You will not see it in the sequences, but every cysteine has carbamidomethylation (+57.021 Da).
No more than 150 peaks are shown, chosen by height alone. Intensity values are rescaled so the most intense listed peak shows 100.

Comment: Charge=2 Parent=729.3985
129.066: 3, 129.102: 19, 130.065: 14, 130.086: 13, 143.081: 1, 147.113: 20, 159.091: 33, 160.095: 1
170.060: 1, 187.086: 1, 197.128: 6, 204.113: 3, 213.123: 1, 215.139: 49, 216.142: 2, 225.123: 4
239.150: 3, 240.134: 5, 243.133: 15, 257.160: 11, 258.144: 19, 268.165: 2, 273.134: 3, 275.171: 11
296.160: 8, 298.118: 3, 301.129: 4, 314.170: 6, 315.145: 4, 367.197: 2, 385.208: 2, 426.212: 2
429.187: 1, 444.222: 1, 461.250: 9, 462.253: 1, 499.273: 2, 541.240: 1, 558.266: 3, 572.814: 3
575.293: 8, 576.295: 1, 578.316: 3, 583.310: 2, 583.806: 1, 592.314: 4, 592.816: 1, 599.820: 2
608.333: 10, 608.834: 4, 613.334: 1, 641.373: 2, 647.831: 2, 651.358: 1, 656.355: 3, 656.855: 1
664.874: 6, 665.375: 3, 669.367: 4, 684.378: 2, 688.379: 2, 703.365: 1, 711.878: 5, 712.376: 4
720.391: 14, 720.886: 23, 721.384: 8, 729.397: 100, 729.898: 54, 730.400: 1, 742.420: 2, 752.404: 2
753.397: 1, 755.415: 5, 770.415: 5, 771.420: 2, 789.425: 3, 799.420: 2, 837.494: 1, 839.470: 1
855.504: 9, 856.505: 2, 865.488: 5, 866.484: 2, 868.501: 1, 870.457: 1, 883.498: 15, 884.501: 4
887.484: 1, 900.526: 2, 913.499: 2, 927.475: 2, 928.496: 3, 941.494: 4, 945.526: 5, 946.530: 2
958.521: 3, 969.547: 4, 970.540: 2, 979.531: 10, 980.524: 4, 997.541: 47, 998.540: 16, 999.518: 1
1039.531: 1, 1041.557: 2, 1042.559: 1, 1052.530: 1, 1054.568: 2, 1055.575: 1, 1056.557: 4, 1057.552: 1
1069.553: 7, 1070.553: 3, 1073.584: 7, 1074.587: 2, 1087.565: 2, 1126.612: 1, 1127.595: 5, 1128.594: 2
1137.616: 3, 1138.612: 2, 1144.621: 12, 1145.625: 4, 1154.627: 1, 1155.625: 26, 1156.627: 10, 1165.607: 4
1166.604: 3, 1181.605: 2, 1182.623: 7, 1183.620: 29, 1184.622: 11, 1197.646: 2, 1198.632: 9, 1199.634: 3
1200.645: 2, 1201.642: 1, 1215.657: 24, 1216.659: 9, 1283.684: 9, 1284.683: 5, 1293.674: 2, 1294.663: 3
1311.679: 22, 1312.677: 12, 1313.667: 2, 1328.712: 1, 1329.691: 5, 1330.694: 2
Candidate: EIAAQRTINWQK, 0.99
Modifications: none | Chemical formula: C64H104N20O19 | Precursor neutral mass: 1456.782 Da
Labelled peaks:
  129.10 y1-H2O
  130.09 y1-NH3
  143.08 int. AA
  147.11 y1
  159.09 imm. W
  160.10 imm. W 13C
  215.14 a2
  216.14 a2 13C
  225.12 b2-H2O
  243.13 b2
  257.16 y2-H2O
  258.14 y2-NH3
  273.13 int. NW-CO
  275.17 y2
  296.16 b3-H2O
  301.13 int. NW
  314.17 b3
  315.15 int. WQ
  367.20 b4-H2O
  385.21 b4
  429.19 int. NWQ
  444.22 y3-NH3
  461.25 y3
  462.25 y3 13C
  499.27 b9^2
  558.27 y4-NH3
  572.81 y9^2
  575.29 y4
  576.30 y4 13C
  583.31 b10-H2O^2
  592.31 b10^2
  592.82 b10^2 13C
  599.82 y10-NH3^2
  608.33 y10^2
  608.83 y10^2 13C
  641.37 a6
  647.83 b11-NH3^2
  651.36 b6-H2O
  664.87 y11^2
  665.38 y11^2 13C
  669.37 b6
  688.38 y5
  720.39 prec-H2O^2
  720.89 prec-NH3^2
  721.38 prec-NH3^2 13C
  729.40 prec^2
  729.90 prec^2 13C
  730.40 prec^2 13C2
  742.42 a7
  752.40 b7-H2O
  770.42 b7
  771.42 b7 13C
  789.43 y6
  855.50 a8
  856.51 a8 13C
  865.49 b8-H2O
  866.48 b8-H2O 13C
  883.50 b8
  884.50 b8 13C
  928.50 y7-NH3
  945.53 y7
  946.53 y7 13C
  969.55 a9
  979.53 b9-H2O
  997.54 b9
  998.54 b9 13C
  1056.56 y8-NH3
  1057.55 y8-NH3 13C
  1073.58 y8
  1074.59 y8 13C
  1126.61 y9-H2O
  1127.60 y9-NH3
  1128.59 y9-NH3 13C
  1144.62 y9
  1145.63 y9 13C
  1155.63 a10
  1156.63 a10 13C
  1165.61 b10-H2O
  1166.60 b10-H2O 13C
  1183.62 b10
  1184.62 b10 13C
  1197.65 y10-H2O
  1198.63 y10-NH3
  1199.63 y10-NH3 13C
  1200.65 y10-NH3 13C2
  1201.64 y10-NH3 13C3
  1215.66 y10
  1216.66 y10 13C
  1283.68 a11
  1284.68 a11 13C
  1293.67 b11-H2O
  1294.66 b11-NH3
  1311.68 b11
  1312.68 b11 13C

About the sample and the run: Protease used: trypsin. Measured on Orbitrap Exploris 480 (HCD).